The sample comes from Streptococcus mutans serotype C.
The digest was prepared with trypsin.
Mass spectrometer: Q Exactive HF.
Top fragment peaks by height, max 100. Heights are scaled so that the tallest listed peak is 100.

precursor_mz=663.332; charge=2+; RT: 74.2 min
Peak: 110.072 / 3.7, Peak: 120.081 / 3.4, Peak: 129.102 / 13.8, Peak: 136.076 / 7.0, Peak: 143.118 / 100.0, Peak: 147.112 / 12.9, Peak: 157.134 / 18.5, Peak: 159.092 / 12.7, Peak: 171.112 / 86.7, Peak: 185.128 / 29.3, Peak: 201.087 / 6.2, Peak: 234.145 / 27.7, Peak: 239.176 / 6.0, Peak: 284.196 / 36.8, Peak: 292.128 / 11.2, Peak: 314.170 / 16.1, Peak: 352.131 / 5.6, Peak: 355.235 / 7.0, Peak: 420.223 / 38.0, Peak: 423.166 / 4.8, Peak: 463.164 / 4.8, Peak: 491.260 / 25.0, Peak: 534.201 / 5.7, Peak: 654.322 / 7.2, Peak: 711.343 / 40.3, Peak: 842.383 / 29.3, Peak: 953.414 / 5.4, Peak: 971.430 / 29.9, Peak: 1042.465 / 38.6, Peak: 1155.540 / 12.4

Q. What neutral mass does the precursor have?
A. From (m/z − 1.00728) × 2 we get 1324.649 Da.

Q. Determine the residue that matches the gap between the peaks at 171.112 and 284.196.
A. The residue mass of leucine or isoleucine (L/I) is 113.084, which matches the gap of 113.084.

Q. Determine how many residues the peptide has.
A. Residues: 12.

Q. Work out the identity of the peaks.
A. 147.112 y1 +K; 234.145 y2 +S; 420.223 y3 +W; 491.260 y4 +A; 654.322 y5 +Y; 711.343 y6 +G; 842.383 y7 +M; 971.430 y8 +E; 1042.465 y9 +A; 1155.540 y10 +L; 171.112 b2 +AV; 284.196 b3 +L; 355.235 b4 +A; 129.102 y1-H2O; 953.414 y8-H2O; 143.118 a2; 157.134 int LA-CO; 185.128 int LA; 201.087 int AE; 292.128 int GYA; 314.170 int LAE; 352.131 int MGY; 423.166 int MGYA; 136.076 immonium Y; 159.092 immonium W

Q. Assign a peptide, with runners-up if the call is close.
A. AVLAEMGYAWSK
Probability correct: 0.99
Also possible: none close

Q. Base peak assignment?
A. You are looking at a2 at m/z 143.118, which corresponds to the first 2 residues (AV), charge 1+, minus CO.

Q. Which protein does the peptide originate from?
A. Arginine--tRNA ligase (argS, Q8DRW2), residues 344 to 355.

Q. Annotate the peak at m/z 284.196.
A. The peak at m/z 284.196 is assigned to b3, which represents the first 3 residues (AVL), charge 1+.